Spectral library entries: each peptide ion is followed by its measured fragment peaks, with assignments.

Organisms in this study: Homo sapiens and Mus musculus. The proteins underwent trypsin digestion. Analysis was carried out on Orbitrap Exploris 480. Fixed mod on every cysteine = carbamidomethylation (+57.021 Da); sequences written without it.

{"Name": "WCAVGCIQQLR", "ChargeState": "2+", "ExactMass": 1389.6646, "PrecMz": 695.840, "ions": {"120.081": 0.157, "129.102": 0.151, "130.065": 0.105, "132.081": 0.070, "136.075": 0.096, "147.113": 0.076, "156.080": 0.085, "159.091": [0.778, "immonium W"], "170.060": 0.217, "175.119": [0.222, "y1+"], "201.123": 0.094, "204.113": 0.132, "229.118": 0.151, "232.075": [0.094, "int. CA"], "235.107": 0.066, "247.090": 0.107, "256.108": 0.136, "282.124": 0.065, "288.203": [0.060, "y2+"], "300.155": 0.074, "302.096": 0.125, "310.118": 0.111, "319.122": [0.185, "a2+"], "327.145": 0.271, "330.090": 0.068, "331.143": [0.076, "int. CAV"], "347.117": [0.288, "b2+"], "416.261": [0.062, "y3+"], "418.154": [0.195, "b3+"], "454.302": 0.123, "544.321": [0.108, "y4+"], "631.319": 0.057, "657.401": [0.092, "y5+"], "703.337": 0.082, "817.435": [0.134, "y6+"], "874.455": [1.000, "y7+"], "914.987": 0.057, "973.523": [0.548, "y8+"], "1044.560": [0.924, "y9+"], "1204.591": [0.289, "y10+"]}}
Estimated probability: 0.99

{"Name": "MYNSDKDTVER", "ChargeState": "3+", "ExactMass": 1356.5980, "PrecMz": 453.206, "ions": {"120.081": 0.916, "129.102": 1.000, "130.086": 0.169, "132.081": 0.602, "136.075": [0.859, "immonium Y"], "147.113": 0.269, "157.060": 0.326, "174.087": 0.169, "175.071": 0.197, "175.119": [0.927, "y1+"], "202.082": 0.221, "203.066": 0.219, "222.095": 0.230, "226.118": 0.240, "233.128": 0.157, "243.112": 0.549, "261.123": 0.877, "261.155": 0.245, "267.116": [0.457, "a2+"], "304.161": [0.277, "y2+"], "371.203": 0.171, "372.188": 0.284, "426.221": 0.205, "463.226": 0.161, "476.245": 0.177, "500.247": 0.303, "504.278": [0.373, "y4+"], "517.273": 0.165, "533.238": 0.200, "573.289": 0.321, "590.260": 0.480, "605.287": 0.272, "618.320": 0.673, "619.305": [0.466, "y5+"], "647.299": 0.243, "703.349": 0.190, "704.333": 0.173, "718.373": 0.197, "747.400": [0.154, "y6+"], "949.458": [0.184, "y8+"]}}
Estimated probability: 0.99

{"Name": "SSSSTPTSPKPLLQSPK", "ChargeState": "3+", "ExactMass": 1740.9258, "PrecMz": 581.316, "ions": {"129.066": 0.492, "129.102": [1.000, "y1-H2O+"], "136.075": 0.505, "147.076": [0.915, "a2+"], "147.113": [0.258, "y1+"], "157.061": [0.310, "b2-H2O+"], "171.113": [0.131, "int. TP-CO"], "175.071": [0.549, "b2+"], "175.119": 0.245, "199.107": [0.128, "int. TP"], "207.113": 0.298, "215.139": 0.147, "226.155": [0.431, "y2-H2O+"], "235.107": 0.219, "244.093": [0.311, "b3-H2O+"], "244.165": [0.491, "y2+"], "258.108": 0.135, "268.129": 0.188, "274.187": 0.189, "331.198": [0.198, "y3+"], "391.742": [0.131, "y7++"], "416.209": 0.136, "547.832": [0.149, "y10++"], "646.883": [0.804, "y12++"], "683.347": 0.136, "684.349": 0.178, "697.407": [0.164, "y13++"], "764.466": [0.127, "y7-H2O+"], "782.477": [0.648, "y7+"], "784.433": [0.232, "y15++"], "797.432": 0.146, "799.432": 0.124, "818.417": 0.149, "831.407": 0.302, "887.457": 0.138, "917.484": 0.134, "926.475": 0.209, "1007.623": [0.429, "y9+"], "1094.654": [0.152, "y10+"], "1292.758": [0.172, "y12+"]}}
Estimated probability: 0.99

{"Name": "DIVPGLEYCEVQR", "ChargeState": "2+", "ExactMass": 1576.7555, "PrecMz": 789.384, "ions": {"127.087": [0.054, "int. PG-CO"], "129.102": 0.044, "136.075": [0.042, "immonium Y"], "141.102": 0.031, "155.081": [0.295, "int. PG"], "169.097": 0.032, "171.112": [0.028, "int. GL"], "175.119": [0.116, "y1+"], "186.123": 0.094, "201.123": [0.677, "a2+"], "214.118": 0.037, "229.118": [0.573, "b2+"], "240.170": 0.046, "268.165": [0.132, "int. PGL"], "303.178": [0.058, "y2+"], "328.188": [0.039, "b3+"], "351.203": 0.027, "357.158": 0.049, "369.212": 0.052, "397.208": [0.156, "int. PGLE"], "402.245": [0.067, "y3+"], "531.288": [0.068, "y4+"], "560.273": [0.034, "int. PGLEY"], "615.346": 0.046, "616.789": [0.043, "y10-H2O++"], "625.795": [0.482, "y10++"], "691.319": [0.176, "y5+"], "849.341": 0.038, "854.381": [0.422, "y6+"], "889.427": 0.041, "948.411": 0.031, "965.418": [0.043, "y7-H2O+"], "983.423": [0.352, "y7+"], "1020.468": 0.030, "1091.511": 0.032, "1096.507": [0.136, "y8+"], "1153.530": [0.373, "y9+"], "1233.551": [0.042, "y10-NH3+"], "1250.582": [1.000, "y10+"], "1349.648": [0.027, "y11+"]}}
Estimated probability: 0.99